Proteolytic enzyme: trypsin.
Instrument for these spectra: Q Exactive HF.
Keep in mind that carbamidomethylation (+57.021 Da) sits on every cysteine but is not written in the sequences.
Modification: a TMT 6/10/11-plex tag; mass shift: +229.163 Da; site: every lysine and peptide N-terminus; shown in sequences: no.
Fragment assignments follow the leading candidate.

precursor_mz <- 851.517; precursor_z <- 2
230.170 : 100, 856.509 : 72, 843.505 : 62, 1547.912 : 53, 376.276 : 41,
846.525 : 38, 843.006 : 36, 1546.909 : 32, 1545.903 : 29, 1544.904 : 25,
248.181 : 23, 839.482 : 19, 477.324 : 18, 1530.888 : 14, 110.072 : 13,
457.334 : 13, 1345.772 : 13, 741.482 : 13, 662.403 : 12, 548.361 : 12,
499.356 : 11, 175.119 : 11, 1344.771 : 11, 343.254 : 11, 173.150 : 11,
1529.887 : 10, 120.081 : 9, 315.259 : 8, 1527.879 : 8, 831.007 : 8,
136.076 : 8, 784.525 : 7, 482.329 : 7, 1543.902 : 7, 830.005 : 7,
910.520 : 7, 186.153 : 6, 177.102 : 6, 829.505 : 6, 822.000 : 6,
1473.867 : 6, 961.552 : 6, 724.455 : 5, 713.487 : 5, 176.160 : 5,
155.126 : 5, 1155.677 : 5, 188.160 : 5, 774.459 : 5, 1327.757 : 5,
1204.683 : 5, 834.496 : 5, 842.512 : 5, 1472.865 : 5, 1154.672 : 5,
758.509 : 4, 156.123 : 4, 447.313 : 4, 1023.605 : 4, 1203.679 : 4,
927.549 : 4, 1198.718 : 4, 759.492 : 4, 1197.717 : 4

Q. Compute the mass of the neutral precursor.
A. A neutral mass of 1701.019 Da follows from (m/z − 1.00728) × 2.

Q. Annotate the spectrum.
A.
  230.17 intact tag
  315.26 a1
  343.25 b1
  376.28 y1
  477.32 y2
  482.33 b2-17
  499.36 b2
  548.36 y3
  662.40 y4
  713.49 a4
  724.46 b4-17
  741.48 b4
  829.51 y6-17
  839.48 b5-17
  842.51 precursor-18^2
  843.01 precursor-17^2
  843.51 precursor-17^2 M+1
  846.53 y6
  856.51 b5
  910.52 b6-17
  927.55 b6
  961.55 y7
  1023.61 b7-17
  1154.67 b8
  1155.68 b8 M+1
  1203.68 y9
  1204.68 y9 M+1

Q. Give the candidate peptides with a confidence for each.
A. LRLEDAINATK
Confidence in the match: very strong, 99%
Other candidates: n/a